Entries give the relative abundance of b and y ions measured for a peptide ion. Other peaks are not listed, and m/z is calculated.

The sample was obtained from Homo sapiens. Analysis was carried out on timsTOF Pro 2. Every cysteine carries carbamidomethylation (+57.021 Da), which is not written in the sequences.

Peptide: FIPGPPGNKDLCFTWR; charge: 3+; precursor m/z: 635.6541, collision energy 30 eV
261.160 (0.43) [b2]; 361.198 (0.34) [y2]; 441.718 (0.70) [y6++]; 462.246 (0.25) [y3]
563.279 (0.58) [y8++]; 609.314 (1.00) [y4]; 620.301 (0.30) [y9++]; 648.824 (0.87) [b12++]
697.338 (0.88) [y11++]; 745.864 (0.47) [y12++]; 769.345 (0.64) [y5]; 774.375 (0.69) [y13++]
822.901 (0.28) [y14++]; 882.429 (0.63) [y6]; 997.456 (0.40) [y7]; 1125.551 (0.13) [y8]
1239.594 (0.29) [y9]; 1296.641 (0.30) [b12]

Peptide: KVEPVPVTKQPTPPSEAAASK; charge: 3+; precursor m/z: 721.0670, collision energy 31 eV
357.213 (1.00) [b3]; 447.256 (0.43) [y5]; 528.272 (0.58) [y11++]; 553.832 (0.69) [b10++]
602.358 (0.81) [b11++]; 652.882 (0.47) [b12++]; 857.436 (0.26) [y9]; 964.528 (0.56) [b19++]
978.598 (0.43) [b9]; 1055.537 (0.61) [y11]; 1106.657 (0.36) [b10]

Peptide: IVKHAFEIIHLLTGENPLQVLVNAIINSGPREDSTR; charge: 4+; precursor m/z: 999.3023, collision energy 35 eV
341.255 (0.40) [b3]; 478.226 (0.56) [y4]; 549.351 (0.19) [b5]; 559.763 (0.54) [y10++]
594.848 (1.00) [b10++]; 651.390 (0.54) [b11++]; 707.932 (0.21) [b12++]; 786.967 (0.21) [b14++]
851.488 (0.25) [b15++]; 1077.607 (0.19) [b19++]; 1090.095 (0.90) [y20++]; 1240.149 (0.85) [y23++]
1290.672 (0.77) [y24++]

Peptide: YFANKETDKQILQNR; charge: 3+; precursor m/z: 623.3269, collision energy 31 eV
289.162 (0.10) [y2]; 311.139 (0.26) [b2]; 417.220 (0.49) [y3]; 507.788 (0.30) [y8++]
530.305 (0.52) [y4]; 558.312 (1.00) [y9++]; 613.296 (0.68) [b10++]; 622.833 (0.10) [y10++]
643.389 (0.36) [y5]; 686.881 (0.11) [y11++]; 743.902 (0.44) [y12++]; 753.357 (0.45) [b6]
771.447 (0.41) [y6]; 779.421 (0.54) [y13++]; 852.955 (0.25) [y14++]; 969.431 (0.10) [b8]
1014.569 (0.21) [y8]; 1097.526 (0.10) [b9]; 1115.617 (0.57) [y9]; 1244.659 (0.15) [y10]

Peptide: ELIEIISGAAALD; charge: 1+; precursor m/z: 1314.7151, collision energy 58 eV
243.134 (0.31) [b2]; 356.218 (0.54) [b3]; 460.240 (0.36) [y5]; 485.261 (0.48) [b4]
517.262 (0.22) [y6]; 598.345 (0.50) [b5]; 604.294 (0.41) [y7]; 711.429 (0.23) [b6]
717.378 (0.20) [y8]; 798.461 (0.20) [b7]; 830.462 (0.25) [y9]; 855.482 (0.09) [b8]
926.519 (0.46) [b9]; 959.504 (0.42) [y10]; 997.556 (1.00) [b10]; 1068.594 (0.72) [b11]
1181.678 (0.30) [b12]

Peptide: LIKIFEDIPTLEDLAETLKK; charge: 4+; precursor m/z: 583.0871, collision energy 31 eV
489.340 (1.00) [y4]; 615.423 (0.24) [b5]; 618.382 (0.51) [y5]; 679.382 (0.27) [y12++]
689.419 (0.98) [y6]; 917.530 (0.63) [y8]; 1159.657 (0.41) [y10]